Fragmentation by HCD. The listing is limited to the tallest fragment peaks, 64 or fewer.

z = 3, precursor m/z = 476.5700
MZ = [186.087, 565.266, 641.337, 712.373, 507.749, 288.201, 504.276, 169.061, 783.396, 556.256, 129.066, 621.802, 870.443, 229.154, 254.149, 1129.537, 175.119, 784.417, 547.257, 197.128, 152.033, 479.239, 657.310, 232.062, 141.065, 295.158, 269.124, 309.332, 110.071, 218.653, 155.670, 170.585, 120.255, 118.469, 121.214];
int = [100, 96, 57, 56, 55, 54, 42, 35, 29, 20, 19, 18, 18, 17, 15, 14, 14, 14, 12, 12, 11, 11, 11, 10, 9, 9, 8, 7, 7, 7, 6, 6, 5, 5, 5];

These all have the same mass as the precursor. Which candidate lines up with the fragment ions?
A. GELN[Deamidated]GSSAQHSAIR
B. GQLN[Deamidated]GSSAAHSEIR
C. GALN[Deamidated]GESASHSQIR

The peptide is GQLN[Deamidated]GSSAAHSEIR (B). Matched ions (b and y): 2 for A, 12 for B and 4 for C.

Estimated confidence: high, 90%
Explained peaks: imm H 110.07, b2-NH3 169.06, y1 175.12, b2 186.09, y2 288.20, y9++ 479.24, y4 504.28, y10++ 507.75, y11-H2O++ 556.26, y11++ 565.27, y12++ 621.80, y5 641.34, y6 712.37, y8 870.44, y11 1129.54